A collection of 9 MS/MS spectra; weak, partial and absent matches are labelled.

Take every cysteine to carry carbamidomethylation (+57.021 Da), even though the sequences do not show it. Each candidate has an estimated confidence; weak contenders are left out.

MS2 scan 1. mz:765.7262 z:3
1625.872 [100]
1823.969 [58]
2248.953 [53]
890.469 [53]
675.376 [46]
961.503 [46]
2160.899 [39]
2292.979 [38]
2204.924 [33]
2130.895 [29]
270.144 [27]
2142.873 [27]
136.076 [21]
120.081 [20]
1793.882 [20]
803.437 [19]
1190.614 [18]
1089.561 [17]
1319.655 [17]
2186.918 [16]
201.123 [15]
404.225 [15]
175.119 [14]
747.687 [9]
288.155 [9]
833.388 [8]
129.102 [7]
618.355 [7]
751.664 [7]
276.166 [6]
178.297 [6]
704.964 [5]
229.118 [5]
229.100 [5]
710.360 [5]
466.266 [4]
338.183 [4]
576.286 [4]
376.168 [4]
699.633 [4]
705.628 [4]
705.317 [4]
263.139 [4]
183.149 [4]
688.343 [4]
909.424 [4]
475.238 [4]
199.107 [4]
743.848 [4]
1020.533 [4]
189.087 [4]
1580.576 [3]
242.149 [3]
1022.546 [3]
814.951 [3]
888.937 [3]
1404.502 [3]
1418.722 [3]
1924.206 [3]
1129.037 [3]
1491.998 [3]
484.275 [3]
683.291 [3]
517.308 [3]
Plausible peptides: {"STVLTPMFVETQASQGTLQTR": "99%"}
Protein: DNA-dependent protein kinase catalytic subunit (PRKDC, P78527); Protein positions: 2599-2619; Taxon: Homo sapiens
Ion assignments:
| m/z | ion |
|---|---|
| 890.469 | y8 |
| 675.376 | y6 |
| 961.503 | y9 |
| 270.144 | b3-H2O |
| 120.081 | Imm-F |
| 1793.882 | y16 |
| 803.437 | y7 |
| 1190.614 | y11 |
| 1089.561 | y10 |
| 1319.655 | y12 |
| 404.225 | y3 |
| 175.119 | y1 |
| 288.155 | b3 |
| 618.355 | y5 |
| 276.166 | y2 |
| 376.168 | internal-PMF |
| 475.238 | internal-PMFV |
| 189.087 | b2 |
| 888.937 | y16-NH3^2 |
| 1418.722 | y13 |
| 484.275 | b5-H2O |
| 517.308 | y4 |

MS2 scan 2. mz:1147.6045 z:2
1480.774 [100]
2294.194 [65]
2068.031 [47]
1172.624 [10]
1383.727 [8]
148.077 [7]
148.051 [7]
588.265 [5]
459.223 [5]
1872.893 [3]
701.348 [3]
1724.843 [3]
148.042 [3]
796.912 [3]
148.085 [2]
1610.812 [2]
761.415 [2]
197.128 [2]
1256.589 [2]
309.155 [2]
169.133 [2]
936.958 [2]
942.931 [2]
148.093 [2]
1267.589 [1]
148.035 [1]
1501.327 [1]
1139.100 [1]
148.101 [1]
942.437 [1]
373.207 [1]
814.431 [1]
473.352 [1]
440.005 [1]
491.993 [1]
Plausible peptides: {"ILPVFDEPPNPTNVEESLKR": "90%"}
Protein: Tropomodulin-3 (TMOD3, Q9NYL9); Protein positions: 173-192; Taxon: Homo sapiens
Ion assignments:
| m/z | ion |
|---|---|
| 1480.774 | y13 |
| 2294.194 | precursor |
| 2068.031 | y18 |
| 1172.624 | y10 |
| 1383.727 | y12 |
| 588.265 | internal-PVFDE |
| 459.223 | internal-PVFD |
| 1724.843 | y15 |
| 761.415 | y6 |
| 197.128 | internal-PV |
| 309.155 | internal-PPN |
| 169.133 | internal-PV-CO |
| 1139.100 | precursor-NH3^2 |
| 814.431 | b7 |

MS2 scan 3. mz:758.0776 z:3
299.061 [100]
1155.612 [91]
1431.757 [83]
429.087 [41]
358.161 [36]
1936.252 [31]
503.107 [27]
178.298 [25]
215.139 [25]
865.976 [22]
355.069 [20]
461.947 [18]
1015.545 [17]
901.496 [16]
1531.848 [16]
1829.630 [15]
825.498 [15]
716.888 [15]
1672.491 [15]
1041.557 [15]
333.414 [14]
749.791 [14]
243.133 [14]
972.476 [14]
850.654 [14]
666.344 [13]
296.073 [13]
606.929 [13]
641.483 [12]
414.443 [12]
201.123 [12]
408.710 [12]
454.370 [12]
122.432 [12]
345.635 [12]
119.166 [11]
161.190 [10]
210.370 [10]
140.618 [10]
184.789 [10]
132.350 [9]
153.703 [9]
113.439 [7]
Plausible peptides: {"LEDLASLVYLNESSVLHTLR": "90%"}
Protein: Unconventional myosin-XVIIIa (MYO18A, Q92614); Protein positions: 407-426; Taxon: Homo sapiens
Ion assignments:
| m/z | ion |
|---|---|
| 1155.612 | y10 |
| 1431.757 | y12 |
| 358.161 | b3 |
| 215.139 | a2 |
| 865.976 | y15^2 |
| 1015.545 | y18^2 |
| 901.496 | y16^2 |
| 825.498 | y7 |
| 1041.557 | y9 |
| 243.133 | b2 |

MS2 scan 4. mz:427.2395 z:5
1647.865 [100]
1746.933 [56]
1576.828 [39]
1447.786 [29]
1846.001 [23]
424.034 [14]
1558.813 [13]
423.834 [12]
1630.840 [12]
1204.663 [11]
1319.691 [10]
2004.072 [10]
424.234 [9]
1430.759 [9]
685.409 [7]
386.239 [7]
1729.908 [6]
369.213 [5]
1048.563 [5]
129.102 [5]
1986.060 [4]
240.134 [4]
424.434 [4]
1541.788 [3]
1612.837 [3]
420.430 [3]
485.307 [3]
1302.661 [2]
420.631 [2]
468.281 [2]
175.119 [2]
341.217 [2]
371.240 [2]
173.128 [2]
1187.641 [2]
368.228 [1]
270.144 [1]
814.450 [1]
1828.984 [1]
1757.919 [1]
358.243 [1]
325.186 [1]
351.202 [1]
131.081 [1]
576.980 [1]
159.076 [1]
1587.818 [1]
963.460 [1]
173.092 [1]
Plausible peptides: {"KGTVVAEKDRPHEGTRPVR": "99%"}
Protein: Coronin-1A (CORO1A, P31146); Protein positions: 207-225; Taxon: Homo sapiens
Ion assignments:
| m/z | ion |
|---|---|
| 1647.865 | y14 |
| 1746.933 | y15 |
| 1576.828 | y13 |
| 1846.001 | y16 |
| 424.034 | precursor-NH3^5 iso1 |
| 1558.813 | y13-H2O |
| 423.834 | precursor-NH3^5 |
| 1630.840 | y14-NH3 |
| 1204.663 | y10 |
| 1319.691 | y11 |
| 2004.072 | y18 |
| 424.234 | precursor-NH3^5 iso2 |
| 685.409 | y6 |
| 386.239 | b4 |
| 1729.908 | y15-NH3 |
| 369.213 | b4-NH3 |
| 1048.563 | y9 |
| 1986.060 | y18-H2O |
| 424.434 | precursor-NH3^5 iso3 |
| 485.307 | b5 |
| 1302.661 | y11-NH3 |
| 468.281 | b5-NH3 |
| 175.119 | y1 |
| 371.240 | y3 |
| 1187.641 | y10-NH3 |
| 368.228 | b4-H2O |
| 270.144 | b3-NH3 |
| 814.450 | y7 |
| 1828.984 | y16-NH3 |
| 358.243 | a4 |
| 131.081 | internal-GT-CO |
| 159.076 | internal-GT |
| 1587.818 | b15-H2O |

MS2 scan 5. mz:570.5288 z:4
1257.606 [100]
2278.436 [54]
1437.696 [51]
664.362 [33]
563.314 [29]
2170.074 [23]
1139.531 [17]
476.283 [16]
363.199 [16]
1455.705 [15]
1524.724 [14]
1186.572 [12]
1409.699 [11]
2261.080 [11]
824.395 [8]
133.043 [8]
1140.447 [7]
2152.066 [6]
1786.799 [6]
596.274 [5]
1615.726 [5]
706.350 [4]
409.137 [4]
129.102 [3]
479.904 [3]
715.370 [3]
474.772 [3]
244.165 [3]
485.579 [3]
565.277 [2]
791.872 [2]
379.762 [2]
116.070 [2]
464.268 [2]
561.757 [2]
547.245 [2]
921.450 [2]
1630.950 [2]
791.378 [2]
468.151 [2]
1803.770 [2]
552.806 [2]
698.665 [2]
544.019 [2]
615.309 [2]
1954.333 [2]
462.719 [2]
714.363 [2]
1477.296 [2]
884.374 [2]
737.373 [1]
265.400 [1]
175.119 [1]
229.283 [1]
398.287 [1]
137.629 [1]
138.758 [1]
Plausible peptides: {"LRQEQEHHGAAPTCTSLSTR": "90%"}
Protein: Protein phosphatase Slingshot homolog 2 (SSH2, Q76I76); Protein positions: 877-896; Taxon: Homo sapiens
Ion assignments:
| m/z | ion |
|---|---|
| 1257.606 | b11 |
| 1437.696 | b13-H2O |
| 664.362 | y6 |
| 563.314 | y5 |
| 476.283 | y4 |
| 363.199 | y3 |
| 1455.705 | b13 |
| 1186.572 | b10 |
| 824.395 | y7 |
| 133.043 | Imm-C(cam) |
| 1786.799 | b16-NH3 |
| 1615.726 | b14 |
| 921.450 | b7 |
| 175.119 | y1 |

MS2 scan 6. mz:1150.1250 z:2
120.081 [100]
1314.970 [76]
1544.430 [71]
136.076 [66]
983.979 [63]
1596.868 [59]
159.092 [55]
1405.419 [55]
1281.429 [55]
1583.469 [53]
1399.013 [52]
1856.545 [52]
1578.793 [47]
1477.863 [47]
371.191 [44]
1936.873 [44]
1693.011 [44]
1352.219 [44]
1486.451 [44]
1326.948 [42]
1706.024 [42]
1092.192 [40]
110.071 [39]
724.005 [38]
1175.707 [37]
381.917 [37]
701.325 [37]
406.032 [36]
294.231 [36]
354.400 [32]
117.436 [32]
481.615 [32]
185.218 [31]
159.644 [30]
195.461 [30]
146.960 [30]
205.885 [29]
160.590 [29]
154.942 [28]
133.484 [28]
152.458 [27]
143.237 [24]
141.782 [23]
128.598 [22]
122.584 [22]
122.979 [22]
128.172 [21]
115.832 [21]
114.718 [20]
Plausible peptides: no peptide assigned

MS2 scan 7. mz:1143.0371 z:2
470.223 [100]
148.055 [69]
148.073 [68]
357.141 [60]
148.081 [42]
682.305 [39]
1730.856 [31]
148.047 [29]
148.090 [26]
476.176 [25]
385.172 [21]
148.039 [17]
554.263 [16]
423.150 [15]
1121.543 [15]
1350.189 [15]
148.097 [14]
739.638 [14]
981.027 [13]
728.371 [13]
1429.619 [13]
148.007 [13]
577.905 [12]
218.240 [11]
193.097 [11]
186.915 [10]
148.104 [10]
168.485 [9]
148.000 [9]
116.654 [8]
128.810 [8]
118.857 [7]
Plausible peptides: no reliable match

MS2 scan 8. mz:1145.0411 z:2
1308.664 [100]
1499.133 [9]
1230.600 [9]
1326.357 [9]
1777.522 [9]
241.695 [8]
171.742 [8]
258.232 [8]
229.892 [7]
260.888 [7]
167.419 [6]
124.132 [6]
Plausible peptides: no reliable match

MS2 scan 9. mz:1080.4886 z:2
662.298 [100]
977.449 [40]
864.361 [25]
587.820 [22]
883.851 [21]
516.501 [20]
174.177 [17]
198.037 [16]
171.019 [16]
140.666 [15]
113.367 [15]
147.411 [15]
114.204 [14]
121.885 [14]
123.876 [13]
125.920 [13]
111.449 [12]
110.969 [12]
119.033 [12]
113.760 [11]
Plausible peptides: no peptide assigned

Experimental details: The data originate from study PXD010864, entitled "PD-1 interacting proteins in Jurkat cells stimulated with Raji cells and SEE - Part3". The sample was prepared from Homo sapiens. The proteins underwent trypsin digestion. MS/MS acquired on Orbitrap Fusion Lumos. Multiply charged fragments may be listed at their singly charged m/z, since the data were charge-deconvoluted.